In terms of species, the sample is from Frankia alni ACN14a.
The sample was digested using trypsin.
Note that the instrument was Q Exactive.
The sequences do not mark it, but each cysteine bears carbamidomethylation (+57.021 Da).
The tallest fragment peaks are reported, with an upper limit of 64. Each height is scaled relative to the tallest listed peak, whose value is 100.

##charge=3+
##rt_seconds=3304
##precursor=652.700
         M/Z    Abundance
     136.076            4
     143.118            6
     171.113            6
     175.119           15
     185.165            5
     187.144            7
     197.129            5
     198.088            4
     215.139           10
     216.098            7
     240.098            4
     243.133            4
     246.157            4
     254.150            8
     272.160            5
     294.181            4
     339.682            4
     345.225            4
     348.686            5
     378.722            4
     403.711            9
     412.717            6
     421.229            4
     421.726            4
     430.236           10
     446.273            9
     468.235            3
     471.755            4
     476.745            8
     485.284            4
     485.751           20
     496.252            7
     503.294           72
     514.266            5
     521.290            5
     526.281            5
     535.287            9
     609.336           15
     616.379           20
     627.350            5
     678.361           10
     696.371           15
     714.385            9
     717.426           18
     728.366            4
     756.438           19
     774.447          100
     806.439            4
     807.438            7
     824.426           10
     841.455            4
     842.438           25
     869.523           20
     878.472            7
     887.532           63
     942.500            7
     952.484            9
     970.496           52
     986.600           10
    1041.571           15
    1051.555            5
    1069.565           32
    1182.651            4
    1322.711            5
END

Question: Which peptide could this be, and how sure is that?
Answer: ELDRLSQQVLGTLGTVAR
Conf.: confident
Other contenders: -

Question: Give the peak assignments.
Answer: 143.118 [int LG-CO]; 171.113 [int LG]; 175.119 [y1]; 198.088 [int SQ-H2O]; 215.139 [a2]; 216.098 [int SQ]; 243.133 [b2]; 246.157 [y2]; 254.150 [int LGT-H2O]; 272.160 [int LGT]; 345.225 [y3]; 348.686 [b6-H2O^2+]; 378.722 [y8-H2O^2+]; 412.717 [b7-H2O^2+]; 421.726 [b7^2+]; 446.273 [y4]; 476.745 [b8-H2O^2+]; 485.284 [y5-H2O]; 485.751 [b8^2+]; 496.252 [b4-H2O]; 503.294 [y5]; 514.266 [b4]; 526.281 [b9-H2O^2+]; 535.287 [b9^2+]; 609.336 [b5-H2O]; 616.379 [y6]; 627.350 [b5]; 696.371 [b6-H2O]; 714.385 [b6]; 717.426 [y7]; 756.438 [y8-H2O]; 774.447 [y8]; 806.439 [b15^2+]; 824.426 [b7-H2O]; 842.438 [b7]; 869.523 [y9-H2O]; 887.532 [y9]; 942.500 [a8]; 952.484 [b8-H2O]; 970.496 [b8]; 986.600 [y10]; 1041.571 [a9]; 1051.555 [b9-H2O]; 1069.565 [b9]; 1182.651 [b10]; 1322.711 [b12-H2O]

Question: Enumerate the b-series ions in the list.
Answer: b2, b4, b5, b6, b7, b8, b9, b10 and b15.

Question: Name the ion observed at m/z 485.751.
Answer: m/z 485.751 is identified as b8^2+, representing the first 8 residues (ELDRLSQQ), charge 2+.

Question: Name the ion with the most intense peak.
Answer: The signal at m/z 774.447 is annotated y8: the last 8 residues (GTLGTVAR), charge 1+.